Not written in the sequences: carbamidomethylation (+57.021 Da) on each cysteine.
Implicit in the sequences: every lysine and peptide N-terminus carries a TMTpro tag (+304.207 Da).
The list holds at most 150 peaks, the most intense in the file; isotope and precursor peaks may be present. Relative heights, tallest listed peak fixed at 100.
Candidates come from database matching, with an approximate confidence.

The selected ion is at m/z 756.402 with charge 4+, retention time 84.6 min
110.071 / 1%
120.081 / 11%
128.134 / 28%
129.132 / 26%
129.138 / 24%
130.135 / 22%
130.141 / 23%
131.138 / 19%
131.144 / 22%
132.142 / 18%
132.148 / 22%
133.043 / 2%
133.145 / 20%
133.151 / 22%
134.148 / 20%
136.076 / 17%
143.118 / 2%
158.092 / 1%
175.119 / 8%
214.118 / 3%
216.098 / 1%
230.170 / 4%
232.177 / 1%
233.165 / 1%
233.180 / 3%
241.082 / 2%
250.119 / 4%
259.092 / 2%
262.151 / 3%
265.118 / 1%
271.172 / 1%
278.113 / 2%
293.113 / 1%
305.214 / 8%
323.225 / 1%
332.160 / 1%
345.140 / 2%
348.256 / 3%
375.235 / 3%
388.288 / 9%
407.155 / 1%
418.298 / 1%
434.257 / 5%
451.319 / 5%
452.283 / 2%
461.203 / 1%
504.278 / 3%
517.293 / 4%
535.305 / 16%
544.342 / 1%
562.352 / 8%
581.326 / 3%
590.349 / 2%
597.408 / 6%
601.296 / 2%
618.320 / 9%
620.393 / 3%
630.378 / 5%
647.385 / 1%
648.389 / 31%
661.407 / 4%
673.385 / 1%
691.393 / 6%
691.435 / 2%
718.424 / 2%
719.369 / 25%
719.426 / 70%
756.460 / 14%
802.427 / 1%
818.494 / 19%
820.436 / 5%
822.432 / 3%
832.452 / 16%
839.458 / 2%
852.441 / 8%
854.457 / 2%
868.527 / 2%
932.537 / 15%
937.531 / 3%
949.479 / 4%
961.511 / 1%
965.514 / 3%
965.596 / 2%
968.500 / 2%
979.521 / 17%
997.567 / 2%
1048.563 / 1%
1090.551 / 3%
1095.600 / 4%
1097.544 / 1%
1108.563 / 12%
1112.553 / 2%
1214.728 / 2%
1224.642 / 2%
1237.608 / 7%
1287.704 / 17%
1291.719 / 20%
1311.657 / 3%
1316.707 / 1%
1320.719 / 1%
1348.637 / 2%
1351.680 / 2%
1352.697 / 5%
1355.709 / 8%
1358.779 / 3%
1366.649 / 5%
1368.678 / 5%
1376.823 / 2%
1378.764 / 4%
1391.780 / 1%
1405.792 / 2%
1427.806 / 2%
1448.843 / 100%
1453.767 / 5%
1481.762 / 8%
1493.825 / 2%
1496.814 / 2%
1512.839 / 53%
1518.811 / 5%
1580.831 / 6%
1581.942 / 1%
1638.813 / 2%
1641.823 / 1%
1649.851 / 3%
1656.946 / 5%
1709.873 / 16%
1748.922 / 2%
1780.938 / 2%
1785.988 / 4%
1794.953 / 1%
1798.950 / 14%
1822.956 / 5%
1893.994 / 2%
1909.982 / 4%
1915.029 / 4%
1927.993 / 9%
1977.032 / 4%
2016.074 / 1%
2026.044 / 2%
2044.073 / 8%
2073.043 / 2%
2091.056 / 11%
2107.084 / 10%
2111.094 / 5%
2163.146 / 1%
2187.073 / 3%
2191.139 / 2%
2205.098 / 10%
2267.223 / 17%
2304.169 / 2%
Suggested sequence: ETLAVNYEKEEEFLTNELSR (secure, 99%)
Modified residues: only the fixed ones
Elemental formula: C121[13C]14H214N28[15N]4O45
Calculated monoisotopic mass: 3021.5792 Da
Matched intensity: 62%
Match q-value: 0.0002
Source protein: Coiled-coil domain containing 6 (Ccdc6, D4AEK9)
Observed mass: 3021.579 Da
Order not shown by the fragments: none
Explained peaks: 175.119 y1, 262.151 y2, 375.235 y3, 504.278 y4, 618.320 y5, 719.369 y6, 832.452 y7, 979.521 y8, 1108.563 y9, 1237.608 y10, 1366.649 y11, 1798.950 y12, 1927.993 y13, 2091.056 y14, 2205.098 y15, 2304.169 y16, 434.257 b1, 535.305 b2, 648.389 b3, 719.426 b4, 818.494 b5, 932.537 b6, 1095.600 b7, 1224.642 b8, 1656.946 b9, 1785.988 b10, 1915.029 b11, 2044.073 b12, 2191.139 b13, 158.092 y1-NH3, 601.296 y5-NH3, 961.511 y8-H2O, 1090.551 y9-H2O, 1348.637 y11-H2O, 1780.938 y12-H2O, 1909.982 y13-H2O, 2073.043 y14-H2O, 2187.073 y15-H2O, 517.293 b2-H2O, 630.378 b3-H2O, 620.393 a3, 691.435 a4, 2016.074 a12, 2163.146 a13, 214.118 int(VN), 216.098 int(TN), 241.082 int(EE-H2O), 250.119 int(NY-CO), 259.092 int(EE), 265.118 int(YE-CO), 278.113 int(NY), 293.113 int(YE), 345.140 int(TNE), 407.155 int(NYE), 544.342 int(EK-H2O), 562.352 int(EK), 673.385 int(EKE-H2O), 691.393 int(EKE), 820.436 int(EKEE), 839.458 int(NYEK), 854.457 int(YEKE), 120.081 Imm-F, 136.076 Imm-Y, 305.214 tag ion, 128.134 reporter, 129.132 reporter, 129.138 reporter, 130.135 reporter, 130.141 reporter, 131.138 reporter, 131.144 reporter, 132.142 reporter, 132.148 reporter, 133.145 reporter, 133.151 reporter, 134.148 reporter

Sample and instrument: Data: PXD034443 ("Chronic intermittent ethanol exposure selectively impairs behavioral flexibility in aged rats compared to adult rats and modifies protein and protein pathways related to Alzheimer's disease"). The material is from Rattus norvegicus. Experimental condition: material: hippocampus; time: aged (70 weeks old at start); tmt mix: ethanol gavage and water gavage rats; fraction: 17. Digestion enzyme: trypsin. The instrument used was Q Exactive HF.